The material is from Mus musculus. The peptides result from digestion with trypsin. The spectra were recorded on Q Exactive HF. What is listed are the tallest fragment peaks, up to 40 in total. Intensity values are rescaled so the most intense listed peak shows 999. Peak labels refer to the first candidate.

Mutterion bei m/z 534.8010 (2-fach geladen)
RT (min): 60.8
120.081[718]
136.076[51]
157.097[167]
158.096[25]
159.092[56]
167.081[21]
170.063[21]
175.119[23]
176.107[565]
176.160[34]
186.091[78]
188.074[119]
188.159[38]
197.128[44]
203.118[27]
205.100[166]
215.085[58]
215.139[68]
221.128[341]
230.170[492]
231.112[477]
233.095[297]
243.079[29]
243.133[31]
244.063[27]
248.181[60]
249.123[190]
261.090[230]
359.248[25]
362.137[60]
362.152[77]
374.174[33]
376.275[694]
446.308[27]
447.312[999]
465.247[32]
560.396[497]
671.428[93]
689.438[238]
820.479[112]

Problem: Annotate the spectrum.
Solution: [(376.275, "y1 +K[+229.1629]"), (447.312, "y2 +A"), (560.396, "y3 +L"), (689.438, "y4 +E"), (820.479, "y5 +M"), (249.123, "b2 +FT"), (359.248, "y1-17"), (671.428, "y4-18"), (231.112, "b2-18"), (362.152, "b3-18"), (221.128, "a2"), (205.100, "int TM-28"), (215.085, "int TM-18"), (215.139, "int EL-28"), (233.095, "int TM"), (243.079, "int ME-18"), (243.133, "int EL"), (261.090, "int ME"), (362.137, "int TME"), (374.174, "int MEL"), (120.081, "immonium F"), (230.170, "tag ion")]

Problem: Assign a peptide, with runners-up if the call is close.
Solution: FTMELAK[+229.1629]
Posterior probability: 0.99
Not ruled out: nothing close

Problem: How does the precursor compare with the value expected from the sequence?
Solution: The calculated m/z is 534.8017, so the error is -1.3 ppm.

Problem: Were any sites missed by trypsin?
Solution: The peptide contains none.

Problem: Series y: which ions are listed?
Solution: y1, y2, y3, y4 and y5.

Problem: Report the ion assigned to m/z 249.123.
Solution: Peak m/z 249.123 -> b2: the first 2 residues (FT), charge 1+.